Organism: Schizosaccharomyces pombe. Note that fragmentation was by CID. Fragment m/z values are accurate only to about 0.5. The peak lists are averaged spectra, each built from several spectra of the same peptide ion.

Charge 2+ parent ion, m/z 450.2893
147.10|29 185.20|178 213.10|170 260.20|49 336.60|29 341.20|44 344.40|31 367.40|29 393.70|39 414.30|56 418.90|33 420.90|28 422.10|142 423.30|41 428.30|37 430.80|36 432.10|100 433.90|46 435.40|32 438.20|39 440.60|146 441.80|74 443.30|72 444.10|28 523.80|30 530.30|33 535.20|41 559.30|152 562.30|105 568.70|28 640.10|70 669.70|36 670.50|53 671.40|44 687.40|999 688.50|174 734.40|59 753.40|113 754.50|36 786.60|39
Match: LVQWLIK 0.98
Theoretical neutral mass: 898.5640 Da | Intensity explained: 57% | Bonds covered: 5 of 6 | From protein: Vacuolar protein sorting-associated protein 28 homolog (vps28, O13872) | Protein's organism: Schizosaccharomyces pombe
What each peak is: y(5)+ 687.40; a(2)+ 185.20; y(5)+ isotope 688.50; b(2)+ 213.10; y(4)+ 559.30; b(6)+ 753.40; y(2)+ 260.20; b(3)+ 341.20; y(6)+ 786.60; y(6)++ 393.70; b(6)+ isotope 754.50; y(1)+ 147.10